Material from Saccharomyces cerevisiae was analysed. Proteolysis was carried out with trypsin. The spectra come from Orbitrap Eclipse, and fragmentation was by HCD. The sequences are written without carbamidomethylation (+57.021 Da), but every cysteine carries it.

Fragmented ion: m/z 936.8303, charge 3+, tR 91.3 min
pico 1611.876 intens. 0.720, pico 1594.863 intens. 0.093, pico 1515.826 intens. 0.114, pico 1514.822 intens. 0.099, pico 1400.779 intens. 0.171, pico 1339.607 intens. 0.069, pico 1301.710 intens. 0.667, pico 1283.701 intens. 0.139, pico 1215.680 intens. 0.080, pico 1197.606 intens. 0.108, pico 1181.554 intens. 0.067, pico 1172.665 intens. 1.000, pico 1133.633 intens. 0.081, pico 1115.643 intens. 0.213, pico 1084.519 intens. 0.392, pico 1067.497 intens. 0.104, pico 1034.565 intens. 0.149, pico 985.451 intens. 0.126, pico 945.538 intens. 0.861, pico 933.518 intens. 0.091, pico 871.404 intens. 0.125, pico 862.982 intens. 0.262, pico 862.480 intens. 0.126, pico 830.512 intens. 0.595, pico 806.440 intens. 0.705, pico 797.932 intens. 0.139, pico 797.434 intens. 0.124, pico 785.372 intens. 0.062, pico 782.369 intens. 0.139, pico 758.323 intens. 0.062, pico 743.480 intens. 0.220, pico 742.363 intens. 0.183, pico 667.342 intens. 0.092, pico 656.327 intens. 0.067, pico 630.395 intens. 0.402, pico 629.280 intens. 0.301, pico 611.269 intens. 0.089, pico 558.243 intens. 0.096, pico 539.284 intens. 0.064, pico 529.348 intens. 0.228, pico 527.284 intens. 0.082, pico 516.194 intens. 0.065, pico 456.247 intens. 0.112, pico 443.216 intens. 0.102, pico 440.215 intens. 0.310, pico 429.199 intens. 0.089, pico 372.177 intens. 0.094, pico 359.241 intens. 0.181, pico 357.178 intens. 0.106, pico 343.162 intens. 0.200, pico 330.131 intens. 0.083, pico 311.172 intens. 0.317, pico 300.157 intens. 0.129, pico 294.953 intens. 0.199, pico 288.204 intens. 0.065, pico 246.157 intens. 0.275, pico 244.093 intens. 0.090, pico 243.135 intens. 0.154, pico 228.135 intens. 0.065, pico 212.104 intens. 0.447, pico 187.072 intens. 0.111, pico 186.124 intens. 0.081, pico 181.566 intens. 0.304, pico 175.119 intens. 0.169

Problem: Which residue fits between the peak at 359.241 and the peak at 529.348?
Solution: Difference 170.107, in line with lysine (K) with acetylation (residue mass 170.106).

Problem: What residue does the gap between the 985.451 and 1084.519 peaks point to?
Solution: The gap is 99.068, which matches valine (V), residue mass 99.068.

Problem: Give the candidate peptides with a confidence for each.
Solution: {"GEIEEAIENVLPNVEGK[+42.0106]DSLTK[+42.0106]IAR": 0.90}

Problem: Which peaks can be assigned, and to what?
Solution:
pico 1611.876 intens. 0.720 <y14>, pico 1594.863 intens. 0.093 <?>, pico 1515.826 intens. 0.114 <y13 iso1>, pico 1514.822 intens. 0.099 <y13>, pico 1400.779 intens. 0.171 <y12>, pico 1339.607 intens. 0.069 <?>, pico 1301.710 intens. 0.667 <y11>, pico 1283.701 intens. 0.139 <y11-H2O>, pico 1215.680 intens. 0.080 <?>, pico 1197.606 intens. 0.108 <b11>, pico 1181.554 intens. 0.067 <?>, pico 1172.665 intens. 1.000 <y10>, pico 1133.633 intens. 0.081 <?>, pico 1115.643 intens. 0.213 <y9>, pico 1084.519 intens. 0.392 <b10>, pico 1067.497 intens. 0.104 <b10-NH3>, pico 1034.565 intens. 0.149 <?>, pico 985.451 intens. 0.126 <b9>, pico 945.538 intens. 0.861 <y8>, pico 933.518 intens. 0.091 <?>, pico 871.404 intens. 0.125 <b8>, pico 862.982 intens. 0.262 <y15++>, pico 862.480 intens. 0.126 <?>, pico 830.512 intens. 0.595 <y7>, pico 806.440 intens. 0.705 <y14++>, pico 797.932 intens. 0.139 <y14-NH3++>, pico 797.434 intens. 0.124 <y14-H2O++>, pico 785.372 intens. 0.062 <?>, pico 782.369 intens. 0.139 <?>, pico 758.323 intens. 0.062 <?>, pico 743.480 intens. 0.220 <y6>, pico 742.363 intens. 0.183 <b7>, pico 667.342 intens. 0.092 <int. PNVEGK[+42.0106]>, pico 656.327 intens. 0.067 <?>, pico 630.395 intens. 0.402 <y5>, pico 629.280 intens. 0.301 <b6>, pico 611.269 intens. 0.089 <b6-H2O>, pico 558.243 intens. 0.096 <b5>, pico 539.284 intens. 0.064 <?>, pico 529.348 intens. 0.228 <y4>, pico 527.284 intens. 0.082 <?>, pico 516.194 intens. 0.065 <?>, pico 456.247 intens. 0.112 <int. IENV>, pico 443.216 intens. 0.102 <int. IEEA>, pico 440.215 intens. 0.310 <int. PNVE>, pico 429.199 intens. 0.089 <b4>, pico 372.177 intens. 0.094 <int. EIE>, pico 359.241 intens. 0.181 <y3>, pico 357.178 intens. 0.106 <int. IEN>, pico 343.162 intens. 0.200 <int. ENV>, pico 330.131 intens. 0.083 <int. EEA>, pico 311.172 intens. 0.317 <int. PNV>, pico 300.157 intens. 0.129 <b3>, pico 294.953 intens. 0.199 <?>, pico 288.204 intens. 0.065 <?>, pico 246.157 intens. 0.275 <y2>, pico 244.093 intens. 0.090 <int. EN>, pico 243.135 intens. 0.154 <int. EI>, pico 228.135 intens. 0.065 <int. GK[+42.0106]>, pico 212.104 intens. 0.447 <int. PN>, pico 187.072 intens. 0.111 <b2>, pico 186.124 intens. 0.081 <?>, pico 181.566 intens. 0.304 <?>, pico 175.119 intens. 0.169 <y1>

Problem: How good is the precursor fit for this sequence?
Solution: The mass error is +4.9 ppm, as the calculated m/z is 936.8257.

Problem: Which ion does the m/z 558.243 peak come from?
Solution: The ion b5 accounts for m/z 558.243: the first 5 residues (GEIEE), charge 1+.